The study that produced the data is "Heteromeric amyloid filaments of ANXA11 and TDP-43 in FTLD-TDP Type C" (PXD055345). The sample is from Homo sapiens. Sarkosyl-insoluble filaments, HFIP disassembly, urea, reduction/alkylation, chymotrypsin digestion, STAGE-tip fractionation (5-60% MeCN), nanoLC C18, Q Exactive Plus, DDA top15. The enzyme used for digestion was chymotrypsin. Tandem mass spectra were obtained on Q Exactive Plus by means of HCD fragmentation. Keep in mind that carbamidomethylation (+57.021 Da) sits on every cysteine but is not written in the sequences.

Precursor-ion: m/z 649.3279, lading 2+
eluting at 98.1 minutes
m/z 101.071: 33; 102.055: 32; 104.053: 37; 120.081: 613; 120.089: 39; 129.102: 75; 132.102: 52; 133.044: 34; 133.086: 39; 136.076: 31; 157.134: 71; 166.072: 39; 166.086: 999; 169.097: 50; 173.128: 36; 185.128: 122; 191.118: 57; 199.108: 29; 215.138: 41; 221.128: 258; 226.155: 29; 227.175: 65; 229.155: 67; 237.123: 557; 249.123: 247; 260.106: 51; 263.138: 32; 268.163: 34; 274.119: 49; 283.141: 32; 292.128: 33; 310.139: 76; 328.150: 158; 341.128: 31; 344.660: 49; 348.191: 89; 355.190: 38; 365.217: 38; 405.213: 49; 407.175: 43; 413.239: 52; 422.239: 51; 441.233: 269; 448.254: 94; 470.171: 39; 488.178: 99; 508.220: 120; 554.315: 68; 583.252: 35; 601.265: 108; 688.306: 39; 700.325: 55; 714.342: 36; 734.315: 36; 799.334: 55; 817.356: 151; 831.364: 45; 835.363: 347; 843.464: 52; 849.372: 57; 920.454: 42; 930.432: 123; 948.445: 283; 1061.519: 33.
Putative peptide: TFVCPTEIIAF
Certainty: near certain
Other contenders: none close
Modified residues: only the fixed ones
Elemental formula: C61H92N12O17S
Error: -0.9 ppm
Explained intensity: 74%
Cleavages seen: 7 of 10
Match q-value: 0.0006
Neutral mass: 1296.641 Da
Order not fixed by the main ion series: T1-F2, P5-E7
Ions assigned: 102.055 (imm(E)) | 120.081 (imm(F)) | 133.044 (imm(C(cam))) | 157.134 (internal-IA-CO) | 166.086 (y(1)) | 185.128 (internal-IA) | 199.108 (internal-PT) | 221.128 (a(2)) | 227.175 (internal-II) | 237.123 (y(2)) | 249.123 (b(2)) | 260.106 (internal-VC) | 310.139 (internal-PTE-H2O) | 328.150 (internal-PTE) | 348.191 (b(3)) | 407.175 (internal-FVC) | 441.233 (internal-PTEI) | 488.178 (internal-CPTE) | 508.220 (b(4)) | 554.315 (internal-PTEII) | 688.306 (b(6)-H2O) | 817.356 (b(7)-H2O) | 835.363 (b(7)) | 920.454 (a(8)) | 930.432 (b(8)-H2O) | 948.445 (b(8))